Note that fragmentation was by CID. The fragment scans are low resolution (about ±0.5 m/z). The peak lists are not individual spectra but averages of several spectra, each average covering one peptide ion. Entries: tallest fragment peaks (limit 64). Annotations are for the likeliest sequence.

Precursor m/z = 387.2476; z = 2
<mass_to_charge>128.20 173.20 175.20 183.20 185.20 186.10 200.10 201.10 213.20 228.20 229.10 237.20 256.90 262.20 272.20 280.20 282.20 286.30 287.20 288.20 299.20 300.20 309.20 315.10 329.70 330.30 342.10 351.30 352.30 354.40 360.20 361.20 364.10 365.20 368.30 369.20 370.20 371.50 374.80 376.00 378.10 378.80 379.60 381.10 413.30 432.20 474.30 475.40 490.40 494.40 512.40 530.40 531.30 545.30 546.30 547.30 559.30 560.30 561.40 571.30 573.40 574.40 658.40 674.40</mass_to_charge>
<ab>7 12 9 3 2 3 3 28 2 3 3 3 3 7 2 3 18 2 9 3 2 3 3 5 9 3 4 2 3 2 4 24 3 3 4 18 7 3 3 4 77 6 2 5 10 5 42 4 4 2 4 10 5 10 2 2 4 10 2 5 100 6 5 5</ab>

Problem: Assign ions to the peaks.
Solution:
573.40,y(5)
378.10,precursor-H2O^2
474.30,y(4)
201.10,b(2)
361.20,y(3)
282.20,b(3)-H2O
173.20,a(2)
413.30,b(4)
287.20,y(5)^2
175.20,y(1)
262.20,y(2)
574.40,y(5)+i
674.40,y(6)
475.40,y(4)+i
512.40,b(5)
300.20,b(3)
183.20,b(2)-H2O
494.40,b(5)-H2O
272.20,a(3)

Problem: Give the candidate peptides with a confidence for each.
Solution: VTVIVSR
Estimated confidence: 0.99

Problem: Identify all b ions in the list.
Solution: b2, b3, b4 and b5.

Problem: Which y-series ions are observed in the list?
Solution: y1, y2, y3, y4, y5 and y6.